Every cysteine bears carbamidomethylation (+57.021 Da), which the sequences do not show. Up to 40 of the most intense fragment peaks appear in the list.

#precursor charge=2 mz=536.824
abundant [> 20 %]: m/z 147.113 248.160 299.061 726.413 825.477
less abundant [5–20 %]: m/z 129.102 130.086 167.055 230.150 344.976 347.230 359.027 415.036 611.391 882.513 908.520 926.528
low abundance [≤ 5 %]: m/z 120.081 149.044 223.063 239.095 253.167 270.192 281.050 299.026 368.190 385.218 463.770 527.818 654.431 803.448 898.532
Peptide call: IRDLLDVTK (prob. 90%)
Formula: C47H85N13O15
Calculated monoisotopic mass: 1071.6288 Da
Explained intensity: 67%
Cleavages seen: 6 of 8
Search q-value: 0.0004
Species: Homo sapiens
Precursor neutral mass: 1071.633 Da
Peak labels: 147.113: y1 | 248.160: y2 | 347.230: y3 | 803.448: y7 | 270.192: b2 | 385.218: b3 | 611.391: b5 | 726.413: b6 | 825.477: b7 | 926.528: b8 | 463.770: b8 2+ | 129.102: y1-H2O | 130.086: y1-NH3 | 230.150: y2-H2O | 253.167: b2-NH3 | 368.190: b3-NH3 | 908.520: b8-H2O | 898.532: a8 | 527.818: precursor-H2O 2+

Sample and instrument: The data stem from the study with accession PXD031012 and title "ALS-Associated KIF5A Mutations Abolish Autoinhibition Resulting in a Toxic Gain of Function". The sample under study is from Homo sapiens. Sample details: strain: SK-N-AS; material: cell lysate; genotype: V5-KIF5A wild type; treatment: anti-V5 immunoprecipitation; time: 24 h after transfection; extract: V5 immunoprecipitate eluate; method: nanoLC C18, positive mode, DDA, Q Exactive. Proteolytic enzyme: trypsin.